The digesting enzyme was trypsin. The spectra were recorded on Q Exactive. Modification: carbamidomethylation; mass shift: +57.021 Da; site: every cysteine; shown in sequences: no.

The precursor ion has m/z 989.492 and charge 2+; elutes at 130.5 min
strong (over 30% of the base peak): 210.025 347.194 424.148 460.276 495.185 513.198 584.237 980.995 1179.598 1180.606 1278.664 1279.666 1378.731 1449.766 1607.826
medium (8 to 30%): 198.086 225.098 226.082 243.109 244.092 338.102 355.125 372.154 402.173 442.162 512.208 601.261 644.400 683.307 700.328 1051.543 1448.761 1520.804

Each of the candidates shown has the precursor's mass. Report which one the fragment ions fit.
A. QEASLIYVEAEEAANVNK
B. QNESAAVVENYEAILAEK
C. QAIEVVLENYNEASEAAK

Result: B, QNESAAVVENYEAILAEK. Matches (b and y ions) = 0 for A, 10 for B and 0 for C.

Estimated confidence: 99%
Annotated peaks:
225.098 b2-H2O
226.082 b2-NH3
243.109 b2
244.092 internal NE
347.194 y3
355.125 b3-NH3
372.154 b3
442.162 b4-NH3
460.276 y4
512.208 b5-H2O
513.198 b5-NH3
584.237 b6-NH3
601.261 b6
644.400 y6
683.307 b7-NH3
700.328 b7
980.995 precursor-NH3^2
1179.598 y10
1180.606 y10 M+1
1278.664 y11
1279.666 y11 M+1
1448.761 y13